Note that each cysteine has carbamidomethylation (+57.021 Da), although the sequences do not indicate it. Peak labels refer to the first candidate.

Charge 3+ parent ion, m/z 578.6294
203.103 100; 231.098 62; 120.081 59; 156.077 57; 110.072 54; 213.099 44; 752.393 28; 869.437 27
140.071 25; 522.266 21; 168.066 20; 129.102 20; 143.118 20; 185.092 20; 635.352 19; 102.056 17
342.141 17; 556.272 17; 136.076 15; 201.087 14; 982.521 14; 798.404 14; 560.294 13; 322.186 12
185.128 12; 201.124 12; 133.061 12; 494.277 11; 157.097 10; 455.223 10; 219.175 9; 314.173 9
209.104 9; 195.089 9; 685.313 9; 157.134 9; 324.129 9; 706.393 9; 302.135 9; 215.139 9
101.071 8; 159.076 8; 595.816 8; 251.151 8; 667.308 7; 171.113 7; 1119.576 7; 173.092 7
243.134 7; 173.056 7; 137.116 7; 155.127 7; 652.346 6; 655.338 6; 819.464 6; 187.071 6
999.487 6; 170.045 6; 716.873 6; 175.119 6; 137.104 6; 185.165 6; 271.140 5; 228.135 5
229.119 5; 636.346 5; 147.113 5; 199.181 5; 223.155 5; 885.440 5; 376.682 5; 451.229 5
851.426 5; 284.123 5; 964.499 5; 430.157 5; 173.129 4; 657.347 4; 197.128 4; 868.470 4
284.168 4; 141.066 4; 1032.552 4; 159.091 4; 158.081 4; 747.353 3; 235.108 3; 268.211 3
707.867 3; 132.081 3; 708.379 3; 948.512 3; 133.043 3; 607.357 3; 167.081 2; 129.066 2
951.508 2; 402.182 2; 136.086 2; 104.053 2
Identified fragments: 102.06 = imm(E), 110.07 = imm(H), 156.08 = y_1, 157.13 = IA-CO internal, 159.08 = EG-CO internal, 173.09 = EA-CO internal, 185.13 = IA internal, 187.07 = EG internal, 195.09 = y_2-H2O, 197.13 = TL-H2O internal, 201.09 = EA internal, 203.10 = a_2, 209.10 = AH internal, 213.10 = y_2, 215.14 = TL internal, 223.16 = HI-CO internal, 231.10 = b_2, 243.13 = EI internal, 251.15 = HI internal, 284.12 = b_3-H2O, 302.14 = b_3, 314.17 = AEI internal, 322.19 = IAH internal, 324.13 = y_3-H2O, 342.14 = y_3, 376.68 = b_7^2+, 451.23 = EIAH internal, 455.22 = y_4, 556.27 = y_5, 560.29 = y_10^2+, 595.82 = y_11^2+, 652.35 = y_12^2+, 667.31 = y_6-H2O, 685.31 = y_6, 707.87 = y_13-H2O^2+, 716.87 = y_13^2+, 752.39 = y_14^2+, 798.40 = y_7, 851.43 = y_8-H2O, 869.44 = y_8, 964.50 = y_9-H2O, 982.52 = y_9, 1119.58 = y_10
Top candidate: TEAEIAHIALETLEGH
Assignment confidence: secure
Molecular formula: C75H120N20O27 | Error: +1.8 ppm | Share of listed intensity explained: 60% | Backbone bonds with an ion: 14 of 15 | Protein match: Flotillin-1 (FLOT1, O75955) | Location: 92-107 | Neutral mass: 1732.866 Da | Order not fixed by the main ion series: T1-E2

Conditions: The analysed material came from Homo sapiens. Sample conditions: material: formalin-fixed paraffin-embedded tumor tissue; clinical group: diffuse large B-cell lymphoma; mixed: patient tumor and super-SILAC cell line standard; extract: tryptic peptides, strong anion exchange fractionation. Fragmentation by HCD.